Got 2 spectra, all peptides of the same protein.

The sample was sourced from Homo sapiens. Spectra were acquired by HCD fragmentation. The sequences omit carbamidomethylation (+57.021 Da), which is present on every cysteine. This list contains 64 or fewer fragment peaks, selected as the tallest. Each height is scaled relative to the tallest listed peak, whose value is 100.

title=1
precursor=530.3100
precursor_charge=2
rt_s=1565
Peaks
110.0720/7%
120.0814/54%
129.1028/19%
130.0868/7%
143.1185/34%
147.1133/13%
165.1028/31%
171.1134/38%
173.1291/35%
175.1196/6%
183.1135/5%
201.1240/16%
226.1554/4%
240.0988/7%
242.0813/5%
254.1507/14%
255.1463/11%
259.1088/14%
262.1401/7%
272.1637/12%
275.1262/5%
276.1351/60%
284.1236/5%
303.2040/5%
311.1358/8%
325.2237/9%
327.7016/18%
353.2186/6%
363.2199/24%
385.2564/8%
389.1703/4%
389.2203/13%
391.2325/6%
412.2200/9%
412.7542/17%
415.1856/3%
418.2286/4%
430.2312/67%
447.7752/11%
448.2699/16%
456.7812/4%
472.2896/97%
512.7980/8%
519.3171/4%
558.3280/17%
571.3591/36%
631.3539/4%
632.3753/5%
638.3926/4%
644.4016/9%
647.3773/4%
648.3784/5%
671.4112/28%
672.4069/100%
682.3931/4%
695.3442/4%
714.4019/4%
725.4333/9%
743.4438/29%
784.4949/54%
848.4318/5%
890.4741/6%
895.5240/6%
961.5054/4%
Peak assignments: 120.0814 = Imm-F, 129.1028 = y1-H2O, 130.0868 = y1-NH3, 147.1133 = y1, 259.1088 = b2-NH3, 262.1401 = y2, 276.1351 = b2, 284.1236 = PAD internal, 389.2203 = b3, 391.2325 = b7-NH3 2+, 412.2200 = y4-H2O, 430.2312 = y4, 447.7752 = y8-H2O 2+, 448.2699 = y8-NH3 2+, 456.7812 = y8 2+, 558.3280 = y5, 671.4112 = y6, 784.4949 = y7, 895.5240 = y8-NH3
Top hit: FQILKPADK
Assignment confidence: 90%

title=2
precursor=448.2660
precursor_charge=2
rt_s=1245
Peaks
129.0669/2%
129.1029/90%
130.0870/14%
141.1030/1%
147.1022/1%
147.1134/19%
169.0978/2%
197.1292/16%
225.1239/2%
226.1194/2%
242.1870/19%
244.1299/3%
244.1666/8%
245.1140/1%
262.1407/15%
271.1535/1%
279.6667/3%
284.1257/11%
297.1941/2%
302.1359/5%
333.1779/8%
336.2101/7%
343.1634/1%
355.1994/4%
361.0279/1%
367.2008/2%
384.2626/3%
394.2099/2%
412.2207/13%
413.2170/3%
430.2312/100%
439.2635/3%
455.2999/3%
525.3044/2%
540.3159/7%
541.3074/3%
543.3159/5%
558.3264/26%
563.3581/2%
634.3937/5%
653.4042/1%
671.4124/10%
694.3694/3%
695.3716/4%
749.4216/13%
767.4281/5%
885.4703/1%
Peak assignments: 129.1029 = y1-H2O, 130.0870 = y1-NH3, 141.1030 = PA-CO internal, 147.1134 = y1, 169.0978 = PA internal, 197.1292 = a2, 225.1239 = b2, 242.1870 = LK internal, 244.1299 = y2-H2O, 245.1140 = y2-NH3, 262.1407 = y2, 271.1535 = y5-NH3 2+, 279.6667 = y5 2+, 284.1257 = PAD internal, 297.1941 = KPA internal, 333.1779 = y3, 336.2101 = y6 2+, 412.2207 = y4-H2O, 430.2312 = y4, 439.2635 = parent-H2O 2+, 540.3159 = y5-H2O, 558.3264 = y5, 563.3581 = b5, 634.3937 = b6, 653.4042 = y6-H2O, 671.4124 = y6, 749.4216 = b7
Top hit: [Gln->pyro-Glu]-QILKPADK
Assignment confidence: 99%

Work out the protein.
Serine/threonine-protein phosphatase PP1-alpha catalytic subunit (PPP1CA, P62136).

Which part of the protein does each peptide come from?
FQILKPADK (293-301), QILKPADK (294-301).

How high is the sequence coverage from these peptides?
Of 330 residues, they cover 9 (3%).